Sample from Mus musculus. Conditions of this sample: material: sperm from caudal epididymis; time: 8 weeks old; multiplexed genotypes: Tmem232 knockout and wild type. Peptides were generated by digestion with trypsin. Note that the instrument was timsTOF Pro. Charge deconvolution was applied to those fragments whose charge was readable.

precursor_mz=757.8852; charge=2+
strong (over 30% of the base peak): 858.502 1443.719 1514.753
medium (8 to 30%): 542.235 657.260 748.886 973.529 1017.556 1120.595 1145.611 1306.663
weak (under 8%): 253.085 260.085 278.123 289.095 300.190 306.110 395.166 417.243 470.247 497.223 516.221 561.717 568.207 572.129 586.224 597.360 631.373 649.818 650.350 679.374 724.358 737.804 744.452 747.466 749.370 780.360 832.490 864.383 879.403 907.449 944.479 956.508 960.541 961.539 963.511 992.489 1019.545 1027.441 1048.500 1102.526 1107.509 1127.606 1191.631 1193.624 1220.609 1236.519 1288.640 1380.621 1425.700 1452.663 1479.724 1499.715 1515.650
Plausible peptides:
- AHN[Deamidated]AFDPSSVLLSR, probability 0.99
Modified residues: deamidation on N3; Formula: C66H103N19O22; Calculated monoisotopic mass: 1513.7525 Da; Precursor mass error: +2.2 ppm; Backbone bonds with an ion: 7 of 13; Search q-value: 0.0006; From protein: Lysosomal Pro-X carboxypeptidase (Prcp, Q7TMR0); Protein positions: 459-472; Residues whose order the peaks leave open: P7-V10, L11-R14
Marked peaks: 300.190 int SVL; 395.166 b4; 542.235 b5; 597.360 int PSSVLL; 657.260 b6; 749.370 p-NH3^2+; 858.502 y8; 956.508 y9-NH3; 973.529 y9; 1027.441 b10; 1120.595 y10; 1191.631 y11; 1288.640 y12-H2O; 1306.663 y12; 1425.700 y13-H2O; 1443.719 y13; 1514.753 p